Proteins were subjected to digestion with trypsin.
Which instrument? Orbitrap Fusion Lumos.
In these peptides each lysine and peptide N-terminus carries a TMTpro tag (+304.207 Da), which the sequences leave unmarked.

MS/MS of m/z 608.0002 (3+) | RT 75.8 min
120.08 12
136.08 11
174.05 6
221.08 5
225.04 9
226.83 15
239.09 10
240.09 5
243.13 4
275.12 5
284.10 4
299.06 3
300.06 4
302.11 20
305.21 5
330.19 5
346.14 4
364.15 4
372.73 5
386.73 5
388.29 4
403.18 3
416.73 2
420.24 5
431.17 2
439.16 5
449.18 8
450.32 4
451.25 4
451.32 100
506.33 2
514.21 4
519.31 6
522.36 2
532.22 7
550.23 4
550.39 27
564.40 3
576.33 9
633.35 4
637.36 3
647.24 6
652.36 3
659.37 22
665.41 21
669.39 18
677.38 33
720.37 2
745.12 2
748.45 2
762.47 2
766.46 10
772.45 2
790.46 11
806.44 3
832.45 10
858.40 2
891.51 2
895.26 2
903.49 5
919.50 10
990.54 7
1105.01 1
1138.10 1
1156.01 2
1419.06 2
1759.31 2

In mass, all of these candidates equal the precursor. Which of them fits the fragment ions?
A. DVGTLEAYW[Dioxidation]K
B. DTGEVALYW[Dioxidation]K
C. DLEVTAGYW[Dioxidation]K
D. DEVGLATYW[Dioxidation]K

Answer: A
The b and y ions that match come to 12 for A, 6 for B, 6 for C and 7 for D.

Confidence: 90%
Annotation: 451.32 -> y1, 677.38 -> b4, 659.37 -> b4-18, 669.39 -> y2, 136.08 -> Imm-Y, 790.46 -> b5, 919.50 -> b6, 832.45 -> y3, 576.33 -> b3, 990.54 -> b7, 519.31 -> b2, 420.24 -> b1, 903.49 -> y4, 305.21 -> intact tag, 243.13 -> internal LE, 364.15 -> internal EAY, 346.14 -> internal EAY-18, 652.36 -> y2-17, 416.73 -> y3^2+, 772.45 -> b5-18, 762.47 -> a5, 891.51 -> a6